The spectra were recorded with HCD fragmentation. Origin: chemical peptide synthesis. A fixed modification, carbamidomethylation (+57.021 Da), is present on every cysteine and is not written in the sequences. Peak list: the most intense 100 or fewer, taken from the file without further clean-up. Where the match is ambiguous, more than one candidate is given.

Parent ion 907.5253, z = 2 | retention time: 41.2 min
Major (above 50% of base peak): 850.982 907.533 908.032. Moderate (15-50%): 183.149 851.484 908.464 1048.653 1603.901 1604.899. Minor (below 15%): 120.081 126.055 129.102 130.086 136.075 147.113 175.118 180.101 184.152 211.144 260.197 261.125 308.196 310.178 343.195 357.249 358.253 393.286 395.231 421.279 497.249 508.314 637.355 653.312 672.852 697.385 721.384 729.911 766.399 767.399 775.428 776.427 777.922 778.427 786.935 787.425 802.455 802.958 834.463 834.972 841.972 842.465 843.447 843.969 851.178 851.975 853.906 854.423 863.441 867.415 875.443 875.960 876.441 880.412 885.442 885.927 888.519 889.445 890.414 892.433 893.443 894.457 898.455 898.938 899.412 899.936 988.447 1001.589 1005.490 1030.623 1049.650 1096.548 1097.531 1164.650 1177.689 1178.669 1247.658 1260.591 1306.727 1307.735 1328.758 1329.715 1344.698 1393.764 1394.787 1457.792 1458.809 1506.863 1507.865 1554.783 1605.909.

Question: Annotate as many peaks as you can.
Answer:
147.113,y1 +K
260.197,y2 +L
357.249,y3 +P
1048.653,y9
1177.689,y10 +E
1306.727,y11 +E
1393.764,y12 +S
697.385,y12^2
1506.863,y13 +I
1603.901,y14 +P
802.455,y14^2
850.982,y15^2 +P
211.144,b2 +LP
308.196,b3 +P
421.279,b4 +I
508.314,b5 +S
637.355,b6 +E
766.399,b7 +E
863.441,b8 +P
1328.758,b12
1457.792,b13 +E
777.922,b14^2 +P
834.463,b15^2 +L
129.102,y1-H2O
130.086,y1-NH3
841.972,y15-H2O^2
183.149,a2
393.286,a4
395.231,internal-PPIS
653.312,internal-PPISEE
184.152,a2 isotope
358.253,y3 isotope
767.399,b7 isotope
778.427,b14^2 isotope
802.958,y14^2 isotope
834.972,b15^2 isotope
851.484,y15^2 isotope
1049.650,y9 isotope
1307.735,y11 isotope
1507.865,y13 isotope
1604.899,y14 isotope
1605.909,y14 2nd isotope

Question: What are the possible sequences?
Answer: LPPISEEPPRVLEPLK [0.99]

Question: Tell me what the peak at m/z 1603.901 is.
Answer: m/z 1603.901 is labelled y14, which refers to the last 14 residues (PISEEPPRVLEPLK), charge 1+.

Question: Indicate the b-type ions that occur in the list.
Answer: b2, b3, b4, b5, b6, b7, b8, b12, b13, b14 and b15.